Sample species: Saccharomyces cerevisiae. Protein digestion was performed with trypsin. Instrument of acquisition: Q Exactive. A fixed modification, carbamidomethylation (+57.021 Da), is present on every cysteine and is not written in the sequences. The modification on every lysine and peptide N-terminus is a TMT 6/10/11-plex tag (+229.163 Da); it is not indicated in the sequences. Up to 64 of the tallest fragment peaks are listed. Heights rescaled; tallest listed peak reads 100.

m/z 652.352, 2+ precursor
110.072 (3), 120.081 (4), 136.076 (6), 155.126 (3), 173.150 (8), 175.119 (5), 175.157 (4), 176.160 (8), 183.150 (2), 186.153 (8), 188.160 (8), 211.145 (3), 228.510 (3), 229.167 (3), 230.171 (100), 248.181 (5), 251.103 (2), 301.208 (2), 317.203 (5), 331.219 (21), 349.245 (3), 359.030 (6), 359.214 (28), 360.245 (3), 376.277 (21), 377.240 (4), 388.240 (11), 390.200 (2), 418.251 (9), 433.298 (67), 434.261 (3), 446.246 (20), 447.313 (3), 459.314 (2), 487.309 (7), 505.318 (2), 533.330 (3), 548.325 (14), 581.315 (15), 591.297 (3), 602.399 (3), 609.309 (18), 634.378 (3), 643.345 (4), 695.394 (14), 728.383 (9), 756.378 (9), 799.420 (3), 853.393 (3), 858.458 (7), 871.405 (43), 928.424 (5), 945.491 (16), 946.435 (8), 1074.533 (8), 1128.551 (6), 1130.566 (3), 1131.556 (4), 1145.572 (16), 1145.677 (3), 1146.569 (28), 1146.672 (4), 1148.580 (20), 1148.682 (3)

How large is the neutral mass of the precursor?
It comes to 1302.689 Da, via (m/z − 1.00728) × 2.

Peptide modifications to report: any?
No reportable modification.

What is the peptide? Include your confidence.
1. ESYFDGK, probability 0.99

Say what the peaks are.
120.081 imm F, 136.076 imm Y, 230.171 cleaved tag, 251.103 internal SY, 331.219 a1+, 359.214 b1+, 376.277 y1+, 418.251 a2+, 433.298 y2+, 446.246 b2+, 548.325 y3+, 581.315 a3+, 591.297 b3-H2O+, 609.309 b3+, 643.345 p-H2O++, 695.394 y4+, 728.383 a4+, 756.378 b4+, 853.393 b5-H2O+, 858.458 y5+, 871.405 b5+, 928.424 b6+, 945.491 y6+

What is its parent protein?
Endoplasmic reticulum chaperone BiP (KAR2, P16474), residues 396 to 402.

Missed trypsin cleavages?
No missed cleavages.

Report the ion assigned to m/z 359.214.
Ion b1+ is the peak at m/z 359.214: the first residue (E), charge 1+.

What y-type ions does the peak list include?
y1, y2, y3, y4, y5 and y6.